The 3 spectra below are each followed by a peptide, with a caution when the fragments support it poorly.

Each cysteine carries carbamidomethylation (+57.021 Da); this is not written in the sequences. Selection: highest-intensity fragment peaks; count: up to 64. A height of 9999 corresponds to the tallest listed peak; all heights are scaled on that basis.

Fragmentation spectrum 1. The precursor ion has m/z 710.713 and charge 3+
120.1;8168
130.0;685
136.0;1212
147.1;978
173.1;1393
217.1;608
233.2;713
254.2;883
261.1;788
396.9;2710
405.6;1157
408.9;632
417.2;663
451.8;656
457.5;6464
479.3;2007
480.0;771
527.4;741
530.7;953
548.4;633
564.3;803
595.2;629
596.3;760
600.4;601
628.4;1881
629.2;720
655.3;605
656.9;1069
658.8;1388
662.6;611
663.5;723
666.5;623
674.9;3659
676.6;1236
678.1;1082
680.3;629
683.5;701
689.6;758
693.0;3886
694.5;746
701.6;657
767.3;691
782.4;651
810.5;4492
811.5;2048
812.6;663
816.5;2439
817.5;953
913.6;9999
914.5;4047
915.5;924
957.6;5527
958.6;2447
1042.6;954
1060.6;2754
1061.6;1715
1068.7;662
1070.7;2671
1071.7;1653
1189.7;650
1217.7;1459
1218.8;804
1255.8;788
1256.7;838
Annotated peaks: no ion series assigned
Likeliest peptide: unidentified

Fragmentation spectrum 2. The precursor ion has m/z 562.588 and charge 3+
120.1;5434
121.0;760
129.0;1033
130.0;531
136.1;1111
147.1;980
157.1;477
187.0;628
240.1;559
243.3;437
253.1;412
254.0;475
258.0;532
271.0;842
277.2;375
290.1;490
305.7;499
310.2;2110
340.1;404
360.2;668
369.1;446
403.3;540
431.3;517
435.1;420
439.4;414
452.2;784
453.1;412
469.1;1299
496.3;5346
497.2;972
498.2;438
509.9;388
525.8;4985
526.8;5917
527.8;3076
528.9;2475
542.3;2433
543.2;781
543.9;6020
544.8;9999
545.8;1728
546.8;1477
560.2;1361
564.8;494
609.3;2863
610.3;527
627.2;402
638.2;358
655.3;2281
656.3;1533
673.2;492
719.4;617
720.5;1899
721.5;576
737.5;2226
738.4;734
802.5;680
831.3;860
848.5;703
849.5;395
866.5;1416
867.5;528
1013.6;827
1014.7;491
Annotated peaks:
mz,ion
147.1,y(1)
310.2,y(2)
439.4,y(3)
496.3,y(4)
609.3,y(5)
737.5,y(6)
866.5,y(7)
1013.6,y(8)
157.1,b(1)
271.0,b(2)
431.3,b(3)
560.2,b(4)
673.2,b(5)
719.4,y(6)-18
848.5,y(7)-18
253.1,b(2)-18
655.3,b(5)-18
129.0,a(1)
403.3,a(3)
120.1,immonium F
136.1,immonium Y
497.2,y(4) iso1
610.3,y(5) iso1
738.4,y(6) iso1
849.5,y(7)-18 iso1
867.5,y(7) iso1
1014.7,y(8) iso1
Likeliest peptide: (+27.99)-QNCELFEQLGEYK - 0.90
Modified residues: formylation on the N-terminus
Theoretical neutral mass: 1684.7403 Da
Explained intensity: 39%
Bonds covered: 12 of 12
From protein: Albumin (ALB, P02768)

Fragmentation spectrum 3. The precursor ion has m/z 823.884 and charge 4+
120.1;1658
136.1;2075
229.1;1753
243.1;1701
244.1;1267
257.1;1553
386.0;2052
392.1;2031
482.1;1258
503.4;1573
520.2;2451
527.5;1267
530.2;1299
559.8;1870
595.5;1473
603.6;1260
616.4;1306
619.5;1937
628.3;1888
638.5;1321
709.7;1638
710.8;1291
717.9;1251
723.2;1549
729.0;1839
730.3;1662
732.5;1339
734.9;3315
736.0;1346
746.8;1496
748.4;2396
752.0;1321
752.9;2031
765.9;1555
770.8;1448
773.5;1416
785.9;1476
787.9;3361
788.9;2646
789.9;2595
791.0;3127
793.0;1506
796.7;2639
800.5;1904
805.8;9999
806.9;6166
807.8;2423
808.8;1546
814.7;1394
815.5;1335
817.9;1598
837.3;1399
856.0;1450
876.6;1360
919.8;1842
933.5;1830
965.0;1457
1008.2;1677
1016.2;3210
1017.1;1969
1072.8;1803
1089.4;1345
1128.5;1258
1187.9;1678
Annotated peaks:
mz,ion
392.1,y(4)
520.2,y(5)
619.5,y(6)
748.4,y(7)
876.6,y(8)
933.5,y(9)
1016.2,y(19)^2
1072.8,y(20)^2
257.1,b(2)
386.0,b(3)
628.3,b(5)
1089.4,y(11)-18
482.1,b(4)-18
229.1,a(2)
136.1,immonium Y
Likeliest peptide: (+27.99)-DIENQYETQITQIEHEVSSSGQEVQSSAK - 0.35

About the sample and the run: Sample from Homo sapiens. Neuron-derived exosomes were immunocaptured with an L1CAM antibody from the plasma of Parkinson disease patients to set up a rapid characterization workflow. Label-free LC-MS/MS was used to check the reproducibility of the enrichment (replicate enrichments) and to profile the exosome proteins of individual Parkinson disease patients. Recorded for this sample: material: neuron-derived exosomes from blood plasma; extract: L1CAM immunocapture, S-trap tryptic digest. The proteins underwent trypsin digestion. MS/MS on Orbitrap Fusion, fragmentation by HCD. Expect fragment mass errors of up to 0.5 m/z.